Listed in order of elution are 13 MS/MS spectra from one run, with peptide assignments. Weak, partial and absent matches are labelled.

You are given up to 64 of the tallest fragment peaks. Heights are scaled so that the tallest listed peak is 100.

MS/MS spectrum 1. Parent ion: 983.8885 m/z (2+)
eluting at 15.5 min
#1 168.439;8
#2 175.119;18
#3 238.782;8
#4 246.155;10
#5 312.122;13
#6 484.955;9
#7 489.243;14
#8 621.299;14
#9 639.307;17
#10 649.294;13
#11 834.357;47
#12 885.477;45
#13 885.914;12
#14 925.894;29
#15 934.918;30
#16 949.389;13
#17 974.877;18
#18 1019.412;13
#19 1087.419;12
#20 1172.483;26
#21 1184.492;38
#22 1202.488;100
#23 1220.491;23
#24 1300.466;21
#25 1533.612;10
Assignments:
- 175.119: y1
- 246.155: y2
- 312.122: b3-H2O
- 489.243: y4
- 649.294: b6-H2O
- 834.357: y7
- 949.389: y8
- 974.877: precursor-H2O 2+
- 1202.488: y11-H3PO4
- 1300.466: y11
Putative peptide: EAELSHPSS[Phospho]DSEENEAR, probability 60% / EAELSHPS[Phospho]SDSEENEAR, probability 30%
The peaks do not settle the modification site.
Precursor neutral mass: 1965.762 Da

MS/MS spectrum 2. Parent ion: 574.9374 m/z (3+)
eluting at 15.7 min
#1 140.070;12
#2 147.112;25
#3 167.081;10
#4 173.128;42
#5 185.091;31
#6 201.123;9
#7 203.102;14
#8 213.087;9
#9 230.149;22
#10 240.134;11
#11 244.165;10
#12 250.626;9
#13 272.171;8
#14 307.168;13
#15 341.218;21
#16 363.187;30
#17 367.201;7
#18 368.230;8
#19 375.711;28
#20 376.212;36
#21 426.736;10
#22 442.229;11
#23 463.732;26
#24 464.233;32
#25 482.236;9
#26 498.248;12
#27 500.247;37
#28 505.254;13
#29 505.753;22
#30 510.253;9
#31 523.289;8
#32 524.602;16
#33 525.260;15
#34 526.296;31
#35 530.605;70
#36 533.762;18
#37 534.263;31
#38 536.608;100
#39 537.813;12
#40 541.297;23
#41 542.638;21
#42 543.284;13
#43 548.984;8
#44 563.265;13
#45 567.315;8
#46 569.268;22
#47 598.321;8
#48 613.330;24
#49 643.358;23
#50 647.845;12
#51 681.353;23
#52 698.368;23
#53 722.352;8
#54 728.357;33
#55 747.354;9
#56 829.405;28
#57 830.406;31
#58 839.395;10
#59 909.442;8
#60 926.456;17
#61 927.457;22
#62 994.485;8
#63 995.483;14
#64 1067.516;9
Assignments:
- 147.112: y1
- 203.102: a2
- 213.087: b2-H2O
- 250.626: y4 2+
- 307.168: y5 2+
- 363.187: y3
- 442.229: b4-H2O
- 463.732: y8 2+
- 482.236: y4-H2O
- 500.247: y4
- 505.254: y9-H3PO4 2+
- 533.762: y10-H3PO4 2+
- 541.297: b5-H2O
- 598.321: b6-H2O
- 613.330: y5
- 728.357: y6
- 829.405: y7
- 926.456: y8
Putative peptide: ETTKVGT[Phospho]PTDIHSEK, probability 98%
Modifications: phosphorylation on T7 | Chemical formula: C69H116N19O30P | Share of listed intensity explained: 28% | Bond coverage: 7 of 14 | Precursor neutral mass: 1721.790 Da | Residues the ladder does not order: E1-T7, S13-E14

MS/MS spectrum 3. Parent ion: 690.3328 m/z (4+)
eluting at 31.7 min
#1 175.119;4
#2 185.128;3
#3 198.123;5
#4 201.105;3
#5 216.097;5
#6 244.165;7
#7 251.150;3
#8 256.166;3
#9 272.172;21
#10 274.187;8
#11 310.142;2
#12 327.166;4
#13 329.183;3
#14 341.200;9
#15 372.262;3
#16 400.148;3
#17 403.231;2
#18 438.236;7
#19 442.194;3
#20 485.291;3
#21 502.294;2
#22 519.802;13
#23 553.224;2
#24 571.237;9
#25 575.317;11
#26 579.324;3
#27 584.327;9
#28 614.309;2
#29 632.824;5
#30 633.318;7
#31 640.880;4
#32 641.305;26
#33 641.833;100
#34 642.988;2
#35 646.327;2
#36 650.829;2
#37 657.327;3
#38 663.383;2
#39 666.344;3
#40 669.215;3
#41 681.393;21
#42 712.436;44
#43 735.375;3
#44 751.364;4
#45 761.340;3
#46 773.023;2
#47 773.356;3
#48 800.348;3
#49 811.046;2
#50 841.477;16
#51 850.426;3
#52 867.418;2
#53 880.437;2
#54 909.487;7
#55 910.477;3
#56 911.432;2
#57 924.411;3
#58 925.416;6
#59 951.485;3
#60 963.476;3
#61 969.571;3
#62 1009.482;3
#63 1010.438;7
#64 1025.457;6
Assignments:
- 216.097: b3
- 244.165: y2
- 329.183: b4
- 341.200: y6 2+
- 372.262: y3
- 579.324: b6
- 663.383: y6-H2O
- 681.393: y6
- 735.375: b8-H3PO4
- 751.364: b15-H3PO4 2+
- 773.023: y20 3+
- 773.356: y20 3+ 13C
- 800.348: b15 2+
- 850.426: y15 2+
- 909.487: y8
- 925.416: b17 2+
- 963.476: y17 2+
Putative peptide: SGAILHSS[Phospho]PESTSHQLHPMPPDKPK, probability 85% / SGAILHS[Phospho]SPESTSHQLHPMPPDKPK, probability 10%
The peaks do not settle the modification site.
Modifications: phosphorylation on S8 | Chemical formula: C116H185N34O40PS | Share of listed intensity explained: 19% | Bond coverage: 11 of 24 | Precursor neutral mass: 2757.302 Da | Residues the ladder does not order: S1-A3, S7-S8, P9-E10, S11-Q15, L16-H17, P18-M19, P20-D22, P24-K25

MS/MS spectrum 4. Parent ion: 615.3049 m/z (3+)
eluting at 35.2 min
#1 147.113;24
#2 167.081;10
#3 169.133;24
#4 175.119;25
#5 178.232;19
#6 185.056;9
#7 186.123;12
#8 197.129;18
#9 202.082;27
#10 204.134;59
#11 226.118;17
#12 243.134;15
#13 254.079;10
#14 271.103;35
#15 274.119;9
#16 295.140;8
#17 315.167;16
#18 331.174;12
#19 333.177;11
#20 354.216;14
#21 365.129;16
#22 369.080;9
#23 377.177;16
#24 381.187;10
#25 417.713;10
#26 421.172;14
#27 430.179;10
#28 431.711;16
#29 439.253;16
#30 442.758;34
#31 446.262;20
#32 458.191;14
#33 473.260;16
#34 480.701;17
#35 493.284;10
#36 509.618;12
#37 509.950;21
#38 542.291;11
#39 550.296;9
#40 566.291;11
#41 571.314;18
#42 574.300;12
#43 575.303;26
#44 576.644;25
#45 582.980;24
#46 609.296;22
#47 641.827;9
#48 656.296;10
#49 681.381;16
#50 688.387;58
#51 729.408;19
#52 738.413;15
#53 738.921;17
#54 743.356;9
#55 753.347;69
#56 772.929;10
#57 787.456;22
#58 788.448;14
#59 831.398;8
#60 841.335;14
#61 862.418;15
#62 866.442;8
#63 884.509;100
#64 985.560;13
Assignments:
- 147.113: y1
- 169.133: PV-CO internal
- 185.056: b2-NH3
- 186.123: y2-H2O
- 197.129: PV internal
- 202.082: b2
- 204.134: y2
- 226.118: PQ internal
- 243.134: LE internal
- 271.103: b3-H3PO4
- 315.167: y3-H2O
- 333.177: y3
- 354.216: PQK internal
- 369.080: b3
- 381.187: b7-H3PO4 2+
- 421.172: b7-H2O 2+
- 430.179: b7 2+
- 431.711: b8-H3PO4 2+
- 439.253: PVLE internal
- 442.758: y8 2+
- 446.262: y4
- 480.701: b8 2+
- 493.284: y9 2+
- 575.303: y5
- 609.296: precursor-H2O 3+
- 681.381: y12-NH3 2+
- 688.387: y6
- 729.408: y13-H2O 2+
- 738.413: y13 2+
- 738.921: y13 2+ 13C
- 772.929: y14-H3PO4 2+
- 787.456: y7
- 841.335: b7-H2O
- 862.418: b8-H3PO4
- 884.509: y8
- 985.560: y9
Putative peptide: SNS[Phospho]PQKHTPVLELEGK, probability 99%
Modifications: phosphorylation on S3 | Chemical formula: C76H127N22O29P | Share of listed intensity explained: 64% | Bond coverage: 11 of 15 | Precursor neutral mass: 1842.893 Da | Residues the ladder does not order: S1-N2, P4-H7

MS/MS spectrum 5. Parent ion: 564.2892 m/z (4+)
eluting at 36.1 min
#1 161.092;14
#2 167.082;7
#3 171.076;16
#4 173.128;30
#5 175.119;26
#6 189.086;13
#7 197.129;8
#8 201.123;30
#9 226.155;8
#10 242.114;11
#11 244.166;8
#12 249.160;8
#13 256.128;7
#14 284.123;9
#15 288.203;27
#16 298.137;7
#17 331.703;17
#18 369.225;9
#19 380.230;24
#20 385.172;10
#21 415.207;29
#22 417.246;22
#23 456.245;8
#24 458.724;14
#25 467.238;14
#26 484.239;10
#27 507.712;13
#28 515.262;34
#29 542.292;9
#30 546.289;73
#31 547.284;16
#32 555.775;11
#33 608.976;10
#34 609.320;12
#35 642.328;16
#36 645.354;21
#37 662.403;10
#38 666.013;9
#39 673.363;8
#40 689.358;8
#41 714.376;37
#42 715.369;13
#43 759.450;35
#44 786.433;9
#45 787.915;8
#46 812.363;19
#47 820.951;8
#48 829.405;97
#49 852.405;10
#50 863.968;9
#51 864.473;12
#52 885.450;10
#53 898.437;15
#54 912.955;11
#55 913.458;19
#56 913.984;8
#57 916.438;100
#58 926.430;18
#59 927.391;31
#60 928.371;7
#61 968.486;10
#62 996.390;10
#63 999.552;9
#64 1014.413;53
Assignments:
- 161.092: a2
- 171.076: b2-H2O
- 175.119: y1
- 189.086: b2
- 242.114: b3-H2O
- 331.703: y6 2+
- 369.225: y3
- 380.230: y7 2+
- 608.976: y15 3+
- 662.403: y6
- 689.358: y18 3+
- 759.450: y7
- 787.915: y13 2+
- 863.968: y15-H3PO4 2+
- 864.473: y15-H3PO4 2+ 13C
- 912.955: y15 2+
- 913.458: y15 2+ 13C
Putative peptide: STAAVSYTNYKKT[Phospho]PPPVPPR, probability 40% / STAAVSYT[Phospho]NYKKTPPPVPPR, probability 15% / STAAVSYTNY[Phospho]KKTPPPVPPR, probability 15% / STAAVS[Phospho]YTNYKKTPPPVPPR, probability 10%
The peaks do not settle the modification site.
Precursor neutral mass: 2253.128 Da

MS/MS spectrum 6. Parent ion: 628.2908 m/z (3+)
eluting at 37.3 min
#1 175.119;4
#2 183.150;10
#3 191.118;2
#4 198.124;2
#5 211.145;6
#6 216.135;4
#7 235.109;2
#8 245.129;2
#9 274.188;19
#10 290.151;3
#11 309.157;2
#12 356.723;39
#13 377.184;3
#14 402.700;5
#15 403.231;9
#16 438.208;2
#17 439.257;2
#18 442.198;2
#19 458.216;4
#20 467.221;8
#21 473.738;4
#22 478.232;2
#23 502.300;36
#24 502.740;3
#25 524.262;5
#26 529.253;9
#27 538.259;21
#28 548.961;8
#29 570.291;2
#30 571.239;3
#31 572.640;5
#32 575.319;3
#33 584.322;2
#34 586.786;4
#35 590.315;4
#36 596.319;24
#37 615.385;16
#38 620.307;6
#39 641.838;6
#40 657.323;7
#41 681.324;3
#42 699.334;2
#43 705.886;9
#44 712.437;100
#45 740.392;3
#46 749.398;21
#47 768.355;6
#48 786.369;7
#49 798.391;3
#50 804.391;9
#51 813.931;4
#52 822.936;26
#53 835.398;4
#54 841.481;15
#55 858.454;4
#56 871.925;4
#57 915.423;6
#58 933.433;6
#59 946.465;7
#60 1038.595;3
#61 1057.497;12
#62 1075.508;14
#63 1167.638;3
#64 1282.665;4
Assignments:
- 175.119: y1
- 458.216: y9-H2O 2+
- 467.221: y9 2+
- 502.740: y10 2+
- 529.253: y11-H2O 2+
- 538.259: y11 2+
- 570.291: b5
- 915.423: y9-H2O
- 933.433: y9
- 1057.497: y11-H2O
- 1075.508: y11
Putative peptide: RNTTPT[Phospho]GAAPPAGM[Oxidation]TSTR, probability 35% / RNTT[Phospho]PTGAAPPAGM[Oxidation]TSTR, probability 30% / RNT[Phospho]TPTGAAPPAGM[Oxidation]TSTR, probability 10%
The peaks do not settle the modification site.
Precursor neutral mass: 1881.851 Da

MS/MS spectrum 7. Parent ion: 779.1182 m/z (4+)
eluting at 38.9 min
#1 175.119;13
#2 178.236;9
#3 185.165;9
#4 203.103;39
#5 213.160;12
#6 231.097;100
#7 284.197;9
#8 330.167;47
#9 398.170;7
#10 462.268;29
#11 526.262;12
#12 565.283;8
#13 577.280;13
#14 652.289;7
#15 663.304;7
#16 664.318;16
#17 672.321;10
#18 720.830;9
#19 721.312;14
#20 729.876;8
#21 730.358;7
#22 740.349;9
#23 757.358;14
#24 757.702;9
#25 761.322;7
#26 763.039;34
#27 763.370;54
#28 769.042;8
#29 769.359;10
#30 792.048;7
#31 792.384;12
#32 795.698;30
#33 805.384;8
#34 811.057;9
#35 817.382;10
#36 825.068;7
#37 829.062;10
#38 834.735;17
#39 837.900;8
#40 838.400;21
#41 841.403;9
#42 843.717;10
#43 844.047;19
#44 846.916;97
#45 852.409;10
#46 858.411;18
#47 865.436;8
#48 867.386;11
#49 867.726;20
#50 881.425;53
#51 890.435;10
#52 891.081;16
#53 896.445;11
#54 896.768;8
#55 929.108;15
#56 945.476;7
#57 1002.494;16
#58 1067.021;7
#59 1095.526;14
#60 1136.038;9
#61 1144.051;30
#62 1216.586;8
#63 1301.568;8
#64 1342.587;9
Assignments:
- 175.119: y1
- 185.165: VL-CO internal
- 203.103: a2
- 213.160: VL internal
- 231.097: b2
- 284.197: VLA internal
- 330.167: b3
- 398.170: PGEN internal
- 462.268: y4
- 526.262: PGENK internal
- 663.304: y17 3+
- 795.698: y21 3+
- 817.382: b23 3+
- 838.400: y15-NH3 2+
- 843.717: y23 3+
- 844.047: y23 3+ 13C
- 846.916: y15 2+
- 865.436: b10-H2O
- 867.386: y24 3+
- 867.726: y24 3+ 13C
- 881.425: y16-H3PO4 2+
- 891.081: y25 3+
- 945.476: y17-H3PO4 2+
- 1002.494: y18-H3PO4 2+
- 1067.021: y19-H3PO4 2+
- 1095.526: y20-H3PO4 2+
- 1144.051: y21-H3PO4 2+
Putative peptide: TEVLAAGSPGENKS[Phospho]PPRPC[Carbamidomethyl]GLNHSDSLSR, probability 99%
Modifications: phosphorylation on S14 and carbamidomethylation on C19 | Chemical formula: C125H206N41O48PS | Share of listed intensity explained: 60% | Bond coverage: 11 of 28 | Precursor neutral mass: 3112.444 Da | Residues the ladder does not order: T1-E2, G7-S8, P9-N12, K13-S14, P15-H23, S24-D25, S26-S28

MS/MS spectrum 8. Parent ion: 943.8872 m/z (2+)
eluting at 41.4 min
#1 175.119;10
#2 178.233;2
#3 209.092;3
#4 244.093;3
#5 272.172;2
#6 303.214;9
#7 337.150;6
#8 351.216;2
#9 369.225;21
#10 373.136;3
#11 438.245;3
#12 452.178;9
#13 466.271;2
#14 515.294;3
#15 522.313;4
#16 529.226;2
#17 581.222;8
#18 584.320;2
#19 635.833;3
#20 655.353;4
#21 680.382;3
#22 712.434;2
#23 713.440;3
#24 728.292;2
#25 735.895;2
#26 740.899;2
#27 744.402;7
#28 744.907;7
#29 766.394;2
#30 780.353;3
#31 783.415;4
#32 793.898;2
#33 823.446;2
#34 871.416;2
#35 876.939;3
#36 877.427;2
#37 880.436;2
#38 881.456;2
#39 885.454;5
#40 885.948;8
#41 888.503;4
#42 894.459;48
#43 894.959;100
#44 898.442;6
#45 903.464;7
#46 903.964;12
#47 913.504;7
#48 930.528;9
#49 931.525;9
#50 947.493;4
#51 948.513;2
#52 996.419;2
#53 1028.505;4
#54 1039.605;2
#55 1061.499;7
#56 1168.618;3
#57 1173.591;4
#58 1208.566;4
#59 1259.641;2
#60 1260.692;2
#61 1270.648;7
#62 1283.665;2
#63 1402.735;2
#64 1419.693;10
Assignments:
- 175.119: y1
- 209.092: b2
- 303.214: y2
- 337.150: b3
- 452.178: b4
- 515.294: y4
- 581.222: b5
- 584.320: y5-H3PO4
- 655.353: y6-H3PO4
- 728.292: b6
- 783.415: y7-H3PO4
- 898.442: y8-H3PO4
- 996.419: y8
- 1061.499: y9-H3PO4
- 1208.566: y10-H3PO4
Putative peptide: [Gln->pyro-Glu]-QPQDEFYDQAS[Phospho]PDKR, probability 99%
Modifications: cyclisation to pyroglutamate on the N-terminus and phosphorylation on S11 | Chemical formula: C78H112N21O32P | Share of listed intensity explained: 18% | Bond coverage: 9 of 14 | Precursor neutral mass: 1885.760 Da | Residues the ladder does not order: Q1-P2, D8-S11, P12-D13

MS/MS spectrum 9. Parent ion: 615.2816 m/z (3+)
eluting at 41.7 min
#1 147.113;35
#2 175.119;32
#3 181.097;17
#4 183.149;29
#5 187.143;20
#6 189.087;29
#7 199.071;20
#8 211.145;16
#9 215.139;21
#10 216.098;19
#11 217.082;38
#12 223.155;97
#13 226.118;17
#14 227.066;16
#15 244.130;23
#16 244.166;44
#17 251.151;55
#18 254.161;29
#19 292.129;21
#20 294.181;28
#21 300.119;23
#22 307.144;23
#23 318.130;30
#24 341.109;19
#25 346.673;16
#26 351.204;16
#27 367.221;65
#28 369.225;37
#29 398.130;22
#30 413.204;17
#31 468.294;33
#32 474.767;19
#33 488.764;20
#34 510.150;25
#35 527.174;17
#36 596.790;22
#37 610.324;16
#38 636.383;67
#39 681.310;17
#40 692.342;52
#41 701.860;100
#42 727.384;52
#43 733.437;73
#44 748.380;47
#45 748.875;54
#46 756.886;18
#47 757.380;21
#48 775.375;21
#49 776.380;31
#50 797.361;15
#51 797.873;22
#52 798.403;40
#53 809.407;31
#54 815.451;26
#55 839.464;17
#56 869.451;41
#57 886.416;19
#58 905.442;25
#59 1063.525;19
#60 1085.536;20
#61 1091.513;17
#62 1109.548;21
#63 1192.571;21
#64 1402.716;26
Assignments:
- 147.113: y1
- 189.087: a2
- 199.071: b2-H2O
- 217.082: b2
- 244.166: y2
- 300.119: b3-H2O
- 318.130: b3
- 346.673: y6 2+
- 413.204: b4-H2O
- 692.342: y6
- 775.375: y7-H3PO4
Putative peptide: SETLVNAQQT[Phospho]PLGT[Phospho]PK, probability 90%
Modifications: phosphorylation on T10 and phosphorylation on T14 | Chemical formula: C72H124N20O32P2 | Share of listed intensity explained: 17% | Bond coverage: 5 of 15 | Precursor neutral mass: 1842.823 Da | Residues the ladder does not order: S1-E2, L4-T10, P11-T14

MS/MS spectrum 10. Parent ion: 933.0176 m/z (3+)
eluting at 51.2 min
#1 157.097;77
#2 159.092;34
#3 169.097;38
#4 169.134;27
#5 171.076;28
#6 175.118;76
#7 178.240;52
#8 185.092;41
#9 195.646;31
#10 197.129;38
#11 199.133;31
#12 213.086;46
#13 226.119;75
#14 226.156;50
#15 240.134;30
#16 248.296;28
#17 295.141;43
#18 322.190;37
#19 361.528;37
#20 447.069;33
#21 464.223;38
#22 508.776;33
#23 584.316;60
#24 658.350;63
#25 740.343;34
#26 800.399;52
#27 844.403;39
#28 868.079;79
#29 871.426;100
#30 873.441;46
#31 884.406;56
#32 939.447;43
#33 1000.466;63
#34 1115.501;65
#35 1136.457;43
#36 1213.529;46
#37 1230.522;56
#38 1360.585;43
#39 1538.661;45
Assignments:
- 157.097: a2
- 175.118: y1
- 185.092: b2
- 295.141: b3-H2O
- 322.190: y2
- 584.316: y4
- 800.399: y6
- 871.426: y7
- 1000.466: y8
- 1115.501: y9
- 1230.522: y10
Putative peptide: SPQGSS[Phospho]ES[Phospho]TSSDKEDDEATDYVFR, probability 10% / SPQGSS[Phospho]ESTS[Phospho]SDKEDDEATDYVFR, probability 5% / SPQGSSES[Phospho]TS[Phospho]SDKEDDEATDYVFR, probability 5% / SPQGS[Phospho]SES[Phospho]TSSDKEDDEATDYVFR, probability 5%
The peaks do not settle the modification site.
Precursor neutral mass: 2796.031 Da

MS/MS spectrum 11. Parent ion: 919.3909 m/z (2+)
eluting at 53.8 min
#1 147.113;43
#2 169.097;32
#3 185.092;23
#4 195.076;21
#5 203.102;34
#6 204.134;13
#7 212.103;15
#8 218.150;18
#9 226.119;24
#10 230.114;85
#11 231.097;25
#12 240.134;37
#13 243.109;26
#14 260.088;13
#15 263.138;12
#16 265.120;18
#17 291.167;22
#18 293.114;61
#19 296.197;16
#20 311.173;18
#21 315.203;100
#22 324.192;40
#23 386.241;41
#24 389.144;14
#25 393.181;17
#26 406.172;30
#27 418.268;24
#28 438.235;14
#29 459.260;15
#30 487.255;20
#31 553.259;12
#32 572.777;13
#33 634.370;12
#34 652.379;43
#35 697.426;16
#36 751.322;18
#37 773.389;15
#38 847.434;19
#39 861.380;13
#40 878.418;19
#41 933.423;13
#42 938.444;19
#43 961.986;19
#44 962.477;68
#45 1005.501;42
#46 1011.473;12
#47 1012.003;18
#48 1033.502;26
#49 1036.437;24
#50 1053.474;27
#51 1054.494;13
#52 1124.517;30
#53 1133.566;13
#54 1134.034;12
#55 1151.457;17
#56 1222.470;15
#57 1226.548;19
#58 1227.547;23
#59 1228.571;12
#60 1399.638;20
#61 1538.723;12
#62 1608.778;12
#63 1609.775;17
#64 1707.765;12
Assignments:
- 147.113: y1
- 296.197: a3
- 324.192: b3
- 418.268: y4
- 459.260: a4
- 487.255: b4
- 634.370: y6-H2O
- 652.379: y6
- 938.444: y9-H3PO4
- 1036.437: y9
- 1053.474: y10-H3PO4
- 1124.517: y11-H3PO4
- 1151.457: y10
Putative peptide: [Gln->pyro-Glu]-QLVYEADGC[Carbamidomethyl]S[Phospho]PHGTLK, probability 90%
Modifications: cyclisation to pyroglutamate on the N-terminus, carbamidomethylation on C9 and phosphorylation on S10 | Chemical formula: C76H117N20O29PS | Share of listed intensity explained: 21% | Bond coverage: 7 of 15 | Precursor neutral mass: 1836.767 Da | Residues the ladder does not order: Q1-V3, E5-A6, G8-S10, P11-H12, G13-L15
Likely also present: TEGDSPAAALSPQMHQEPVQQDFSGK (3+, m/z 919.10): y2 204.134, b2 231.097, y3 291.167, y4 438.235, y5 553.259, y9 1005.501

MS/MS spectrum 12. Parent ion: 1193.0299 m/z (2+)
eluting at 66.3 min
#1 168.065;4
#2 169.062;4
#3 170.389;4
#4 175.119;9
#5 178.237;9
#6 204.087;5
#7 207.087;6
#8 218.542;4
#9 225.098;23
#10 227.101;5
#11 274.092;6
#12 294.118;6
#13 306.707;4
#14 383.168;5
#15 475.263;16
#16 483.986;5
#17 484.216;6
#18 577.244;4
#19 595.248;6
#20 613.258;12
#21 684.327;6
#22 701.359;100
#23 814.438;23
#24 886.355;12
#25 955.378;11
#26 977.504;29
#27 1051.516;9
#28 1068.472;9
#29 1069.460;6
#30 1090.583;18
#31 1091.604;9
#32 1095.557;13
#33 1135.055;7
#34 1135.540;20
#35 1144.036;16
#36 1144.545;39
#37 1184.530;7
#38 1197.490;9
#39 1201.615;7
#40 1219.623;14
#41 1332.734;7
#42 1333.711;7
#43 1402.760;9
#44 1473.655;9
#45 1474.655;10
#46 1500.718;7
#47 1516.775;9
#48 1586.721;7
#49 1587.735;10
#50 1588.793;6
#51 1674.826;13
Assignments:
- 175.119: y1
- 207.087: b2-H2O
- 225.098: b2
- 227.101: PE internal
- 294.118: b3-H2O
- 383.168: b4
- 475.263: y4
- 484.216: b5
- 595.248: b6-H2O
- 613.258: b6
- 684.327: y6-NH3
- 701.359: y6
- 814.438: y7
- 886.355: b9
- 955.378: b10-H3PO4
- 977.504: y8
- 1090.583: y9
- 1184.530: precursor-NH3 2+
- 1201.615: y10-H2O
- 1219.623: y10
- 1473.655: b14-H3PO4
- 1474.655: b14-H3PO4 13C
- 1516.775: y13-H3PO4
- 1586.721: b15-H3PO4
- 1587.735: b15-H3PO4 13C
- 1674.826: y15-H3PO4
Putative peptide: HSSATESADS[Phospho]IEIYIPEAQTR, probability 90%
Modifications: phosphorylation on S10 | Chemical formula: C97H154N27O41P | Share of listed intensity explained: 63% | Bond coverage: 12 of 20 | Precursor neutral mass: 2384.045 Da | Residues the ladder does not order: H1-S2, S3-A4, S7-D9, S10-I11, P16-E17, A18-T20

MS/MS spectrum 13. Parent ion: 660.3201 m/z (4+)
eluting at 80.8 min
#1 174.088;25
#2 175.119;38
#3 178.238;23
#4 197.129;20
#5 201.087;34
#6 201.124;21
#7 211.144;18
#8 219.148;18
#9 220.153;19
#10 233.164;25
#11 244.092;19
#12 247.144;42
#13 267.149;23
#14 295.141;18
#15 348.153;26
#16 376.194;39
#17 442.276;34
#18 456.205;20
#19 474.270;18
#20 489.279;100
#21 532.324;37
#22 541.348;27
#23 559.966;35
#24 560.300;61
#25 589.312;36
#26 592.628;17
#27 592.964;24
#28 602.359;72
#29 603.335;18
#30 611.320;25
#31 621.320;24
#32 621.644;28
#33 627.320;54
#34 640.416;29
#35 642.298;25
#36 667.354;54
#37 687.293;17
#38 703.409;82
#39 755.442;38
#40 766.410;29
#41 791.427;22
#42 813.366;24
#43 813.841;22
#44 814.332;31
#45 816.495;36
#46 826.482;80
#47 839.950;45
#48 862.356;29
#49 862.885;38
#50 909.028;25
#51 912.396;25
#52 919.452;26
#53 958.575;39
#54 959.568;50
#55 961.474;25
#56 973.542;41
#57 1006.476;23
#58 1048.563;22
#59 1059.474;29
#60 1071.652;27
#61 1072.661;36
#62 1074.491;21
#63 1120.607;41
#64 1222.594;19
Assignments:
- 175.119: y1
- 376.194: y3
- 456.205: PKDD internal
- 489.279: y4
- 592.964: y15 3+
- 602.359: y5
- 667.354: b7-H3PO4
- 703.409: y6
- 813.366: b15-H3PO4 2+
- 813.841: b14 2+
- 816.495: y7
- 839.950: y15-H3PO4 2+
- 862.356: b15 2+
- 919.452: b17-H3PO4 2+
Putative peptide: APTTRGT[Phospho]PQT[Phospho]PKDDPVLTLLSNR, probability 65% / APT[Phospho]TRGTPQT[Phospho]PKDDPVLTLLSNR, probability 15% / APTT[Phospho]RGTPQT[Phospho]PKDDPVLTLLSNR, probability 10%
The peaks do not settle the modification site.
Precursor neutral mass: 2637.251 Da

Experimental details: Taxon: Mus musculus. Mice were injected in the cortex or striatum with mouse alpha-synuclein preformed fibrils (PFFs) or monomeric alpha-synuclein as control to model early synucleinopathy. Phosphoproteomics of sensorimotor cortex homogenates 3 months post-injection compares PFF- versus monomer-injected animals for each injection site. For digestion, trypsin was used. Which instrument and fragmentation? Orbitrap Fusion Lumos and HCD.